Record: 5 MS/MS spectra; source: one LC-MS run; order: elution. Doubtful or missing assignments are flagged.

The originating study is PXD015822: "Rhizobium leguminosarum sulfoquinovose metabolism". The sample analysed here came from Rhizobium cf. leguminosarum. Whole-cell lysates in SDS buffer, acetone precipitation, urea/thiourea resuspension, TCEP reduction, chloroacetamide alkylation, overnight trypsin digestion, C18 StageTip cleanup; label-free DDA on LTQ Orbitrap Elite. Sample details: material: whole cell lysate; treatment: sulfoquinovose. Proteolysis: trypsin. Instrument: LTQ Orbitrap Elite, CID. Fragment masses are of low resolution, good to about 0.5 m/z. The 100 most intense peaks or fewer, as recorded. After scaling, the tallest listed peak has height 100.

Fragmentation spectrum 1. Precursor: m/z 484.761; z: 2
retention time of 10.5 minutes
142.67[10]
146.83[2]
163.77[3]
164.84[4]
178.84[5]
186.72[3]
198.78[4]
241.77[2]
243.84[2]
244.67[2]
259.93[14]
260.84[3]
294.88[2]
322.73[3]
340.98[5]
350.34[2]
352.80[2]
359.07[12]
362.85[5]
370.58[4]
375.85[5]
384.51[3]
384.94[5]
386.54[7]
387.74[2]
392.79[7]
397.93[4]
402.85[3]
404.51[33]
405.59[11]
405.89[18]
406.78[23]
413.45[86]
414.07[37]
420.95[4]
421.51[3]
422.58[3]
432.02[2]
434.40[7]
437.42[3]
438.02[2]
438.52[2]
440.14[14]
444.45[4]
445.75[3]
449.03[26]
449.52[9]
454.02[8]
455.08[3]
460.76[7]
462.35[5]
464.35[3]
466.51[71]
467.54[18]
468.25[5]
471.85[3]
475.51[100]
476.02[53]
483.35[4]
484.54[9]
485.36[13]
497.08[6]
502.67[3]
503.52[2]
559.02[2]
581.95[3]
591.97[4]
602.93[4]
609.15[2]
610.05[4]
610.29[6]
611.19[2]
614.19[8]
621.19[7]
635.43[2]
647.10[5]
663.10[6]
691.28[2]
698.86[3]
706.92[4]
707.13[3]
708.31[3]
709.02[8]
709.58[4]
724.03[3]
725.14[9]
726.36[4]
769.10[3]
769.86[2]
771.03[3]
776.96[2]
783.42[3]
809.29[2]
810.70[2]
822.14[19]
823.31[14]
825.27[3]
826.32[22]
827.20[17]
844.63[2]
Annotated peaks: 146.83 = y1+ | 259.93 = y2+ | 359.07 = y3+ | 725.14 = y6+ | 826.32 = y7+ | 413.45 = y7++ | 449.03 = y8++ | 243.84 = b3+ | 709.02 = b7+ | 822.14 = b8+ | 707.13 = y6-H2O+ | 404.51 = y7-H2O++ | 440.14 = y8-H2O++ | 591.97 = b6-H2O+ | 475.51 = prec-H2O++
Best candidate: AATDNHVIK
How sure: moderate

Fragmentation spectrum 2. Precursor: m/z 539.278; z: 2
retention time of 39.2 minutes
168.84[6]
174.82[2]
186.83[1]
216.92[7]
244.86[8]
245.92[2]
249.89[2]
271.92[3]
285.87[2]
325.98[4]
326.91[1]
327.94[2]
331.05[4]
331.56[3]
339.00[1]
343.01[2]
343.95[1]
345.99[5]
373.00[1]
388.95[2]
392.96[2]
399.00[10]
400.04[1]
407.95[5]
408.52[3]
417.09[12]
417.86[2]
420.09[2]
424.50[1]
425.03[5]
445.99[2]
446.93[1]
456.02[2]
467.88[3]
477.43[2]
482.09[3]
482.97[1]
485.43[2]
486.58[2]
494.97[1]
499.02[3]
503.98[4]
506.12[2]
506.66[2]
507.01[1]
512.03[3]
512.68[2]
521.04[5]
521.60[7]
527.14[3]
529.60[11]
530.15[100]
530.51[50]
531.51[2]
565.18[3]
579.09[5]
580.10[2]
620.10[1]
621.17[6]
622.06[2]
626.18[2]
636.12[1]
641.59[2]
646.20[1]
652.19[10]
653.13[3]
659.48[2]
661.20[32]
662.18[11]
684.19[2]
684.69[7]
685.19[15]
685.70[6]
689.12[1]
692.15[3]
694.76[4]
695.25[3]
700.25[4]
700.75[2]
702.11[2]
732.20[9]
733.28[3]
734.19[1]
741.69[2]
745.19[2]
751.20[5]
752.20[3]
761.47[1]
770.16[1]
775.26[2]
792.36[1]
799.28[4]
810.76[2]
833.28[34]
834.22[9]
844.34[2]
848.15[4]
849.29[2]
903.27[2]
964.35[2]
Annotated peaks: 661.20 = y5+ | 331.05 = y5++ | 732.20 = y6+ | 833.28 = y7+ | 244.86 = b2+ | 345.99 = b3+ | 417.09 = b4+ | 903.27 = b8+ | 399.00 = b4-H2O+ | 216.92 = a2+ | 530.15 = prec-H2O++ | 400.04 = b4-H2O+ isotope | 662.18 = y5+ isotope | 733.28 = y6+ isotope | 834.22 = y7+ isotope
Best candidate: LMTAPNFQR
How sure: weak

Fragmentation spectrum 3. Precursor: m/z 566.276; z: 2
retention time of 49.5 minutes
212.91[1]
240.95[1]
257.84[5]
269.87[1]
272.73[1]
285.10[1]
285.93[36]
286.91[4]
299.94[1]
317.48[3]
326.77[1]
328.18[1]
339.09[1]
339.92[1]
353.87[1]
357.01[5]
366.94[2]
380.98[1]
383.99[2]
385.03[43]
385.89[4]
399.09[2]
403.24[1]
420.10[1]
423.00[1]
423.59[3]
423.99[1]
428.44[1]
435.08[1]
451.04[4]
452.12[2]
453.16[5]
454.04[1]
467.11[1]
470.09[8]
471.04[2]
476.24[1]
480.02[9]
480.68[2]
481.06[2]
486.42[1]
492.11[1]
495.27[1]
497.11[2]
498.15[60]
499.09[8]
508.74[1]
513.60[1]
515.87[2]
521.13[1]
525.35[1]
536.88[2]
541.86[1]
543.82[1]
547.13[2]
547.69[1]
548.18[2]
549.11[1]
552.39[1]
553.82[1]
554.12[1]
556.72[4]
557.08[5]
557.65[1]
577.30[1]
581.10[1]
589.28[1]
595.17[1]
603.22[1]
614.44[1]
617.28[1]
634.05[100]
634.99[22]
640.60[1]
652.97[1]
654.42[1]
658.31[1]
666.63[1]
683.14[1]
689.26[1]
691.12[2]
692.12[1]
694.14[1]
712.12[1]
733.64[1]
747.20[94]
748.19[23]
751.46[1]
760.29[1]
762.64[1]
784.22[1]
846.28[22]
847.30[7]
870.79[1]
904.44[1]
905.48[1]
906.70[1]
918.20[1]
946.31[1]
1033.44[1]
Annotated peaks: 634.05 = y5+ | 317.48 = y5++ | 747.20 = y6+ | 846.28 = y7+ | 423.59 = y7++ | 285.93 = b3+ | 385.03 = b4+ | 498.15 = b5+ | 366.94 = b4-H2O+ | 357.01 = a4+ | 470.09 = a5+ | 480.02 = y8++ or b5-H2O+ | 557.08 = prec-H2O++ | 385.89 = b4+ isotope | 499.09 = b5+ isotope | 634.99 = y5+ isotope | 748.19 = y6+ isotope | 847.30 = y7+ isotope
Best candidate: DGLVLPDC(+57.02)SR
How sure: strong
Cleavages seen: 3 of 9
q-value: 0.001

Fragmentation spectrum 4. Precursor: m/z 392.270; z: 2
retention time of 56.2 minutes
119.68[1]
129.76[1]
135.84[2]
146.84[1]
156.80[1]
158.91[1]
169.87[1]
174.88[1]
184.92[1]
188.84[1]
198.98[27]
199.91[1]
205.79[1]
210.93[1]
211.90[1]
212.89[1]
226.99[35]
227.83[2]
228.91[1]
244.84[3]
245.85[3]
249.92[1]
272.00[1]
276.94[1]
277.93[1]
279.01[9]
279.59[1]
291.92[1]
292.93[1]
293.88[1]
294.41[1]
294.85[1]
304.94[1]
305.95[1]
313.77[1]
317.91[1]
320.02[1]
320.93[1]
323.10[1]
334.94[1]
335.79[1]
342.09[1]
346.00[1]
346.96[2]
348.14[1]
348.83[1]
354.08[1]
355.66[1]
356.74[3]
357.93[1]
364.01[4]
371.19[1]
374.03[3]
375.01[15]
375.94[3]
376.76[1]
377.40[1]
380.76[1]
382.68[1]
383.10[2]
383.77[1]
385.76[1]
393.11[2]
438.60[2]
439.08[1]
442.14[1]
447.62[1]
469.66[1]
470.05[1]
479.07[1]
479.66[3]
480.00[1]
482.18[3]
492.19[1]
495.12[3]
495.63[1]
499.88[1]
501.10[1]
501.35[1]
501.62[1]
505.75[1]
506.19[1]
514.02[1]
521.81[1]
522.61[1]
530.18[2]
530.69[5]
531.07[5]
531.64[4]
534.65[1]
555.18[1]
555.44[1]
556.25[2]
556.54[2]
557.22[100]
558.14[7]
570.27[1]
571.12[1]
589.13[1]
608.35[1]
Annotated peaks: no assignments
Best candidate: not identified

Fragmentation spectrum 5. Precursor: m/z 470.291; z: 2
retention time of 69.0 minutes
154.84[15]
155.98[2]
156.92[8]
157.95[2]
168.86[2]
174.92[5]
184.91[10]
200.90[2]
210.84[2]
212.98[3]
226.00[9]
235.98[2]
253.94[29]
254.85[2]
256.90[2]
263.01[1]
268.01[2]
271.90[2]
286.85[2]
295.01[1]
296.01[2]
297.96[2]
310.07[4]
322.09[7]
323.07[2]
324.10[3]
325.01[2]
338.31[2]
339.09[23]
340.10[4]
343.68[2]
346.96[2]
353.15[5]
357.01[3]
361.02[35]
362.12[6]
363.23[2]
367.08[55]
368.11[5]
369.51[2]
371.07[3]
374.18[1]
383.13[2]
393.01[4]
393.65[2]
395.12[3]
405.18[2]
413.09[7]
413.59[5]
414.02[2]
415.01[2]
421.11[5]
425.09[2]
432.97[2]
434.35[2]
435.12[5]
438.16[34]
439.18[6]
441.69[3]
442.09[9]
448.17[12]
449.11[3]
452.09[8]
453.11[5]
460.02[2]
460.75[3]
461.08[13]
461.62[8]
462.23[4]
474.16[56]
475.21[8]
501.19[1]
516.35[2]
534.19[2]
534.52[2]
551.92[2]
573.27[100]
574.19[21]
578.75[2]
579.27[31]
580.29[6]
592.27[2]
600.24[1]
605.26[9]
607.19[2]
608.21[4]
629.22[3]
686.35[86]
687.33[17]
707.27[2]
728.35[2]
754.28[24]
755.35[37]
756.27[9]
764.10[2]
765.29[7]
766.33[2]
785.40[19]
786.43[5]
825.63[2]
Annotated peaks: 174.92 = y1+ | 361.02 = y2+ | 474.16 = y3+ | 573.27 = y4+ | 686.35 = y5+ | 785.40 = y6+ | 154.84 = b2+ | 253.94 = b3+ | 367.08 = b4+ | 579.27 = b6+ | 765.29 = b7+ | 448.17 = b5-H2O+ | 226.00 = a3+ | 339.09 = a4+ | 461.08 = prec-H2O++ | 362.12 = y2+ isotope | 368.11 = b4+ isotope | 449.11 = b5-H2O+ isotope | 475.21 = y3+ isotope | 574.19 = y4+ isotope | 580.29 = b6+ isotope | 687.33 = y5+ isotope | 766.33 = b7+ isotope | 786.43 = y6+ isotope
Best candidate: GPVLVIWR
How sure: strong
Cleavages seen: 6 of 7
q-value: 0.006